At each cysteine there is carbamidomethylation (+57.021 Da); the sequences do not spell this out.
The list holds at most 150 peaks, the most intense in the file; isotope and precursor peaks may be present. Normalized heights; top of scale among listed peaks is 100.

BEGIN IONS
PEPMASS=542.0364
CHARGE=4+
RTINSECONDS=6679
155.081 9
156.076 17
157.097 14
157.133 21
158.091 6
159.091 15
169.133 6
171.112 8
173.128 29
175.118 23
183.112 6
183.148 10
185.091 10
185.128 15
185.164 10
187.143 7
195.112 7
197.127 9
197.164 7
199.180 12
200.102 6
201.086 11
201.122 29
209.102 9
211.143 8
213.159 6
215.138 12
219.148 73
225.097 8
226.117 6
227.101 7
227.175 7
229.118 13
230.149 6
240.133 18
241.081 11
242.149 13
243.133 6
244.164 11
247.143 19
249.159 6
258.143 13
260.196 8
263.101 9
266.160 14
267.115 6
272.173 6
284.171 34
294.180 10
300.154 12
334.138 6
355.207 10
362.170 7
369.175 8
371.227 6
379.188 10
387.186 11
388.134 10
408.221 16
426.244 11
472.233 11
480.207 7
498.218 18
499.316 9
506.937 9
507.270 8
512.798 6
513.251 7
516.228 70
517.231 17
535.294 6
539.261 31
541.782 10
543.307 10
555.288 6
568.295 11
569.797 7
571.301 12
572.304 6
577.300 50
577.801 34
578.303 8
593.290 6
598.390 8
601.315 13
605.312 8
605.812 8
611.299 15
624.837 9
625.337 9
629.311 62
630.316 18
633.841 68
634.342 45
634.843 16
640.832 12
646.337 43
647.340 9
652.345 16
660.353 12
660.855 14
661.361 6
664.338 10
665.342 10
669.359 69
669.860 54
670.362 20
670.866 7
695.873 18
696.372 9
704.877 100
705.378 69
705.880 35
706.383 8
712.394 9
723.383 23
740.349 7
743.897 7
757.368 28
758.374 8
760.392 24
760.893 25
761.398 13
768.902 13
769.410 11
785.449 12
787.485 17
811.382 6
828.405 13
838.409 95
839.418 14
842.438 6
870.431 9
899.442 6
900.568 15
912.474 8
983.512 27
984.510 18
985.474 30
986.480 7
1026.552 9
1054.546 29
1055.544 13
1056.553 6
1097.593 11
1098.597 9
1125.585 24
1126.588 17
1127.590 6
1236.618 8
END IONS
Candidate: KEEELQAALARIEEEAAHK (confidence 0.99)
Modifications: none
Matched intensity: 52%
Bonds covered: 12 of 18
Observed mass: 2164.116 Da
Interpreted peaks:
internal AL-CO	157.133
b(3)-H2O 2+	185.091
internal AL	185.128
internal QA	200.102
internal EA	201.086
internal AH	209.102
internal EL-CO	215.138
a(2)	230.149
b(2)-H2O	240.133
internal LQ	242.149
internal EL	243.133
b(2)	258.143
y(2)-H2O	266.160
y(2)	284.171
y(3)	355.207
b(3)-H2O	369.175
b(6) 2+	379.188
b(3)	387.186
internal EEE	388.134
y(4)	426.244
b(4)-H2O	498.218
b(4)	516.228
b(4) 13C	517.231
y(5)	555.288
y(10)-H2O 2+	568.295
y(10) 2+	577.300
y(10) 2+ 13C	577.801
y(10) 2+ 13C2	578.303
a(5)	601.315
b(5)-H2O	611.299
y(11)-H2O 2+	624.837
y(11)-H2O 2+ 13C	625.337
b(5)	629.311
b(5) 13C	630.316
y(11) 2+	633.841
y(11) 2+ 13C	634.342
y(11) 2+ 13C2	634.843
y(12)-H2O 2+	660.353
y(12)-H2O 2+ 13C	660.855
y(12)-H2O 2+ 13C2	661.361
y(12) 2+	669.359
y(12) 2+ 13C	669.860
y(12) 2+ 13C2	670.362
y(12) 2+ 13C3	670.866
y(13)-H2O 2+	695.873
y(13)-H2O 2+ 13C	696.372
y(13) 2+	704.877
y(13) 2+ 13C	705.378
y(13) 2+ 13C2	705.880
y(13) 2+ 13C3	706.383
b(6)-NH3	740.349
b(6)	757.368
b(6) 13C	758.374
y(14)-NH3 2+	760.392
y(14)-NH3 2+ 13C	760.893
y(14)-NH3 2+ 13C2	761.398
y(14) 2+	768.902
y(14) 2+ 13C	769.410
b(7)-NH3	811.382
b(7)	828.405
b(8)	899.442
Likely co-fragmented peptide: VFDAIMNFK, charge 2, m/z 542.78; its peaks: b(2) 247.143, y(2) 294.180, b(3) 362.170, y(3) 408.221, y(4) 539.261, y(5) 652.345, y(6) 723.383, y(7) 838.409, y(8) 985.474

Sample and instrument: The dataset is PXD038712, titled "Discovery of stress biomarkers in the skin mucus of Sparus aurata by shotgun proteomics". In terms of species, the sample is from Sparus aurata. Sample details: material: skin mucus; treatment: hypoxia. Protease for the digest: trypsin. Run on Q Exactive.